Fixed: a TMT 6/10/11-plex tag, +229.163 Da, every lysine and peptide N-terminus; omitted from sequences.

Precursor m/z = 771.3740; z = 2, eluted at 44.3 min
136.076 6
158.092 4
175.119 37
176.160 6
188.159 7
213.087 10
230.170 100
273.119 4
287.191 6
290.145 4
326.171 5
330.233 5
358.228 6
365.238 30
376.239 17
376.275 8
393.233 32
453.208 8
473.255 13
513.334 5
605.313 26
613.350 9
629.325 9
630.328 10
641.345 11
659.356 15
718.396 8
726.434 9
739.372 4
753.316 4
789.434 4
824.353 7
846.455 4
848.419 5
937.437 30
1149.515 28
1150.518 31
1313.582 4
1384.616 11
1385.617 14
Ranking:
1) YPDIAGNEYDR [near certain]
Modifications: only the fixed ones; Chemical formula: C65[13C]4H101N16[15N]O23; Theoretical neutral mass: 1540.7361 Da; Precursor error: -1.7 ppm; Intensity explained: 69%; Bond coverage: 8 of 10; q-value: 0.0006; Precursor neutral mass: 1540.733 Da
Ion assignments:
m/z 230.170: intact tag
m/z 175.119: y1
m/z 393.233: b1
m/z 1150.518: y10 isotope
m/z 365.238: a1
m/z 937.437: y8
m/z 1149.515: y10
m/z 605.313: b3
m/z 213.087: int PD
m/z 453.208: y3
m/z 718.396: b4
m/z 824.353: y7
m/z 136.076: Y immonium
m/z 326.171: int PDI
m/z 789.434: b5
m/z 273.119: y2-NH3
m/z 846.455: b6
m/z 290.145: y2
m/z 753.316: y6
m/z 158.092: y1-NH3

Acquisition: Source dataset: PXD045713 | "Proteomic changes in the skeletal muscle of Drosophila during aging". Source species: Drosophila melanogaster. Sample details: run type: fraction series; strain: w1118; material: thorax (skeletal muscle), male; mixed conditions: age 1 week and 8 weeks; fraction: 7. Protein digestion was performed with trypsin. The mass spectrometer used was Orbitrap Fusion, with HCD as the fragmentation method.